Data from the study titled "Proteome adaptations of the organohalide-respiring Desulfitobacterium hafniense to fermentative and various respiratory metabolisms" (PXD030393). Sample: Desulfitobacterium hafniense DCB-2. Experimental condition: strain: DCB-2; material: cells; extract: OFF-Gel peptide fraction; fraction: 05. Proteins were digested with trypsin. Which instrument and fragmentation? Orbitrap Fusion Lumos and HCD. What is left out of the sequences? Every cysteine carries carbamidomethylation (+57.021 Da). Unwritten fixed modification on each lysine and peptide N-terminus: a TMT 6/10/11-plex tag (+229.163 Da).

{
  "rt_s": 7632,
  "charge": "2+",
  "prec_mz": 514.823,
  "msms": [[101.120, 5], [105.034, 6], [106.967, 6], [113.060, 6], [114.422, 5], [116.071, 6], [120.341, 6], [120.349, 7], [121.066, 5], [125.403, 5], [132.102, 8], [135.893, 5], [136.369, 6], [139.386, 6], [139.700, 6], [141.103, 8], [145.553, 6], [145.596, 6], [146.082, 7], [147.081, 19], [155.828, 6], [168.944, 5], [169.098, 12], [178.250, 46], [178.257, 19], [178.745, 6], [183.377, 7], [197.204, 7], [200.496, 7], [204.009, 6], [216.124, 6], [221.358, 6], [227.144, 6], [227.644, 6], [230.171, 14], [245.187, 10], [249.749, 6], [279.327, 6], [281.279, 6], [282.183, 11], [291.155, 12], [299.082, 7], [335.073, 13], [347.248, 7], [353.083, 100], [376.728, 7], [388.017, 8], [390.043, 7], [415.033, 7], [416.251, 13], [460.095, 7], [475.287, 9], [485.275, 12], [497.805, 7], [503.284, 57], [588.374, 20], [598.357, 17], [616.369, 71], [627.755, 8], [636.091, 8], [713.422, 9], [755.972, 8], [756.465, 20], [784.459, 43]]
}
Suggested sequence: WSIPALL [moderate]; else WSIPALI [very low]
Mass alone cannot separate the I and L versions.
Peak assignments (best match): 132.10 is y_1; 230.17 is tag ion; 245.19 is y_2; 282.18 is IPA internal; 416.25 is b_1; 475.29 is a_2; 485.28 is b_2-H2O; 503.28 is b_2; 588.37 is a_3; 598.36 is b_3-H2O; 616.37 is b_3; 713.42 is b_4; 756.47 is a_5; 784.46 is b_5